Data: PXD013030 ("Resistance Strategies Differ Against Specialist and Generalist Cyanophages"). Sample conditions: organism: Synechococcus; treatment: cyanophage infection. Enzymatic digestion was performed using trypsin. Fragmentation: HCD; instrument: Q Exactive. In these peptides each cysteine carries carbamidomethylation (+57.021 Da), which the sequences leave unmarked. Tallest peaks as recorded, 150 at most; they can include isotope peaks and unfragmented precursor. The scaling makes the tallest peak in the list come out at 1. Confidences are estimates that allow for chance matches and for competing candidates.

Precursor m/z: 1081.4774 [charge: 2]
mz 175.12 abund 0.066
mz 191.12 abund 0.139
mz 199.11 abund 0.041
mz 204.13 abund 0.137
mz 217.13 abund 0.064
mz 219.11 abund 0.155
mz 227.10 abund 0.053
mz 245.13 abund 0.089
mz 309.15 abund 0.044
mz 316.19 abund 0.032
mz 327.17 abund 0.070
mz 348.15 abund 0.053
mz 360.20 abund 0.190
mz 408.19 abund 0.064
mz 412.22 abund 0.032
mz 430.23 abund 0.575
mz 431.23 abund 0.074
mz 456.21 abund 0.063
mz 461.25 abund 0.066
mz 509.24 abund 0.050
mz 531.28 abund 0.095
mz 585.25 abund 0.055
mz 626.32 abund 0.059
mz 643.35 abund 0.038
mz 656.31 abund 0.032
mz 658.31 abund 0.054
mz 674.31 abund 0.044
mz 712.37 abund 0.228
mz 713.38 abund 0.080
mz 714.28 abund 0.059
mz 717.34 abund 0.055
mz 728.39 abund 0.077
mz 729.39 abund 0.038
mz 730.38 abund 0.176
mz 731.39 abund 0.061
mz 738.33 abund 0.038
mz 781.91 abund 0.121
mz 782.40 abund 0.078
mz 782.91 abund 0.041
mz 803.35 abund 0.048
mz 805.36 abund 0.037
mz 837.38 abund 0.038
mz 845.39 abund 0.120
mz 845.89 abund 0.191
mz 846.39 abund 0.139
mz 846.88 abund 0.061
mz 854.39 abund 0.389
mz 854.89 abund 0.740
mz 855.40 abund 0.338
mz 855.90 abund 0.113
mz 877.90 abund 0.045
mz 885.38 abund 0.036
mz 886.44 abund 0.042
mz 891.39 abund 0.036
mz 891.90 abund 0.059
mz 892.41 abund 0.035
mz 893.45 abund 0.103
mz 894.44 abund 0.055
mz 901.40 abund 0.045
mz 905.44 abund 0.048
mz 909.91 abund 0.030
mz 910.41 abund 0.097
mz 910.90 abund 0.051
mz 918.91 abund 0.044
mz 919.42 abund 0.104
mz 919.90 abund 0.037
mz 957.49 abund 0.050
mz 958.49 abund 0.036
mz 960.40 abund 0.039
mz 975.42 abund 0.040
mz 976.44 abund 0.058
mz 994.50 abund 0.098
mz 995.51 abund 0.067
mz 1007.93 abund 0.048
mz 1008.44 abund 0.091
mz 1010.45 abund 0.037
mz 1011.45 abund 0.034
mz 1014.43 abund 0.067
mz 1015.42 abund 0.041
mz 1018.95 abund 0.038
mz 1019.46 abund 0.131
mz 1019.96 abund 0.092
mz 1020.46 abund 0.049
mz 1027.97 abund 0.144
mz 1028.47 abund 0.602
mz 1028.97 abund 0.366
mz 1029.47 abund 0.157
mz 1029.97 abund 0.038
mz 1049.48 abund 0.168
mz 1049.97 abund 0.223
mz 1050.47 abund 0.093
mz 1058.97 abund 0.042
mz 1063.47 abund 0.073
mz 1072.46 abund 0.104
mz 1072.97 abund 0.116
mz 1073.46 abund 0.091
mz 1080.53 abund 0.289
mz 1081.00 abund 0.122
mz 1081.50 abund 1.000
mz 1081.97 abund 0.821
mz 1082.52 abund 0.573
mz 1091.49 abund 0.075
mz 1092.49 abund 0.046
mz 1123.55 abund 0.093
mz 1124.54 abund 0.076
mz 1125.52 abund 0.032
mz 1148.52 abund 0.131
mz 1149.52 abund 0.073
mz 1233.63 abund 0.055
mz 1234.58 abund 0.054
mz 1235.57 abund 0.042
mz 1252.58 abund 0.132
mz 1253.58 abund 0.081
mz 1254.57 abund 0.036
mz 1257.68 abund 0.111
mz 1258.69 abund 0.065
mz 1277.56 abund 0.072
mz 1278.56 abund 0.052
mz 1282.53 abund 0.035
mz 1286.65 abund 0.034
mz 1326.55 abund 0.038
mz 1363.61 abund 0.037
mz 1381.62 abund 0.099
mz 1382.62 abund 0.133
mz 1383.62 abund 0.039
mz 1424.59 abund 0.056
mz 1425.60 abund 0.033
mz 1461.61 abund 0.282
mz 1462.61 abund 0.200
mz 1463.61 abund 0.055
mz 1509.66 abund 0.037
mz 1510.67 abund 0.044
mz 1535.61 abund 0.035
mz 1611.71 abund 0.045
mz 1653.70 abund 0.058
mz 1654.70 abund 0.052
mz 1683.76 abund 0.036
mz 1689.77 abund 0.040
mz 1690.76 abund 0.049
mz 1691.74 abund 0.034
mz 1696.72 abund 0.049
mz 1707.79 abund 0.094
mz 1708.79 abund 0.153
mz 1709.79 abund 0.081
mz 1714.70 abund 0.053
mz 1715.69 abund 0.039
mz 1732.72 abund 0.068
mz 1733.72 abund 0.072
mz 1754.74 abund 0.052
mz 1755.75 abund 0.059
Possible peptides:
- FPYTTQM(ox)EGPNYS(fo)ATPEGK 0.85
Mods: oxidation on M7 and formylation on S13 | Theoretical neutral mass: 2160.9310 Da | Mass error: +4.3 ppm | Explained intensity: 18% | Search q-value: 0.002 | Precursor neutral mass: 2160.940 Da | Order taken from the database: T5-Q6, P10-N11, S13-A14, P16-E17, G18-K19
Peaks accounted for: 204.13 [y2]; 217.13 [a2]; 245.13 [b2]; 408.19 [b3]; 412.22 [y4-18]; 430.23 [y4]; 431.23 [y4 M+1]; 509.24 [b4]; 531.28 [y5]; 717.34 [y7]; 738.33 [b6]; 885.38 [b7]; 976.44 [y9-18]; 1007.93 [y18^2]; 1008.44 [y18^2 M+1]; 1014.43 [b8]; 1072.46 [precursor-18^2]; 1072.97 [precursor-18^2 M+1]; 1073.46 [precursor-18^2 M+2]; 1091.49 [y10]; 1092.49 [y10 M+1]; 1148.52 [y11]; 1149.52 [y11 M+1]; 1277.56 [y12]; 1278.56 [y12 M+1]; 1282.53 [b11]; 1424.59 [y13]; 1425.60 [y13 M+1]; 1535.61 [y14-17]; 1653.70 [y15]; 1654.70 [y15 M+1]; 1714.70 [b15-18]; 1715.69 [b15-18 M+1]; 1732.72 [b15]; 1733.72 [b15 M+1]; 1754.74 [y16]; 1755.75 [y16 M+1]